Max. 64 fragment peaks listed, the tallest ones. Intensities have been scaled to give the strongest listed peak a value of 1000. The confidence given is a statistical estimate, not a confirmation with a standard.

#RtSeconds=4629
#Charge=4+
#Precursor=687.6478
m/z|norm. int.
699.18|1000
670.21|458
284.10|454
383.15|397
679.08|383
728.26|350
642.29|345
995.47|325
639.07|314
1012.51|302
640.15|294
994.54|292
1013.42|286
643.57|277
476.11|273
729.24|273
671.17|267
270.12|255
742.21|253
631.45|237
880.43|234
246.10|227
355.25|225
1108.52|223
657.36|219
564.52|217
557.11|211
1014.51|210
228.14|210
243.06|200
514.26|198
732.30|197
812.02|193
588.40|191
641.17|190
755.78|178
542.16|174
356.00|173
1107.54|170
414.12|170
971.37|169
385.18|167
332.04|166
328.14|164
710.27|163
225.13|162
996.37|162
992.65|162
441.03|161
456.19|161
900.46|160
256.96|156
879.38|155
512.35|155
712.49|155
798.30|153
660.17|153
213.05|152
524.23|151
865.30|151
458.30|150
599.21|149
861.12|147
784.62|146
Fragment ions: 246.10: y2 | 657.36: y5 | 728.26: y6 | 1012.51: y10 | 270.12: b3 | 383.15: b4 | 512.35: b5 | 599.21: b6 | 712.49: b7 | 699.18: b13^2 | 812.02: b15^2 | 228.14: y2-H2O | 880.43: y8-H2O | 995.47: y10-NH3 | 1107.54: y11-H2O | 1108.52: y11-NH3 | 355.25: a4 | 996.37: y10-NH3 13C
Candidates, best first:
1. IGVIESLLDKVDNLIIGGGLAYTFVK | 0.99
Mods: none
Mass error: +3.6 ppm
Intensity explained: 33%
Cleavages seen: 11 of 25
Residues whose order the peaks leave open: I1-V3, L8-N13, G17-L20, Y22-F24, V25-K26

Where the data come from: Sample species: Bacillus subtilis subsp. subtilis NCIB 3610 = ATCC 6051 = DSM 10. The proteins underwent trypsin digestion. Tandem mass spectra were obtained by HCD. MS2 resolution: low (0.5 m/z tolerance).